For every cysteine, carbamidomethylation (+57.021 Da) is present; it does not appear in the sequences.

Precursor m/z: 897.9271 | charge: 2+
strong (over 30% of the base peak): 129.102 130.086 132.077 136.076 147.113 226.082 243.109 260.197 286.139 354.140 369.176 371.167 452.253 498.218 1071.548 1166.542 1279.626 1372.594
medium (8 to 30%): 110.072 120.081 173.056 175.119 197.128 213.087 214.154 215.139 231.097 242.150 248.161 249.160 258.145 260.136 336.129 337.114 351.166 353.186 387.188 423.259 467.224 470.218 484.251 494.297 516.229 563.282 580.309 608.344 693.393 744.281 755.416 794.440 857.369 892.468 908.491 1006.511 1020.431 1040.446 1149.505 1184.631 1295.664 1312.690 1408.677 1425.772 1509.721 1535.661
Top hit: DGLTELCNHFNAYIK - 99%
PTMs: only the fixed ones | Chemical formula: C79H119N21O25S | Monoisotopic mass: 1793.8407 Da | Intensity explained: 53% | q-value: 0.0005 | Neutral mass: 1793.840 Da
Fragment annotation:
110.072,immonium H
120.081,immonium F
129.102,y(1)-H2O
130.086,y(1)-NH3
136.076,immonium Y
147.113,y(1)
173.056,b(2)
197.128,internal-LT-H2O
213.087,internal-TE-H2O
215.139,internal-LT
231.097,internal-TE
258.145,a(3)
260.197,y(2)
286.139,b(3)
369.176,b(4)-H2O
387.188,b(4)
423.259,y(3)
470.218,internal-HFNA
494.297,y(4)
498.218,b(5)-H2O
516.229,b(5)
608.344,y(5)
755.416,y(6)
892.468,y(7)
1006.511,y(8)
1040.446,b(9)
1149.505,y(9)-NH3
1166.542,y(9)
1279.626,y(10)
1372.594,b(12)
1408.677,y(11)
1509.721,y(12)
1535.661,b(13)

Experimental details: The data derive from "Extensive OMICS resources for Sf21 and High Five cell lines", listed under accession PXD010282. Species in the dataset: Spodoptera frugiperda and Trichoplusia ni. Recorded for this sample: strain: Sf21; material: cells; extract: tryptic peptides, high pH reversed-phase prefractionated; method: MaxQuant Andromeda peak list, HCD FTMS. The peptides come from proteins digested with trypsin. Where isotope peaks gave a fragment's charge, it was converted to its singly charged m/z.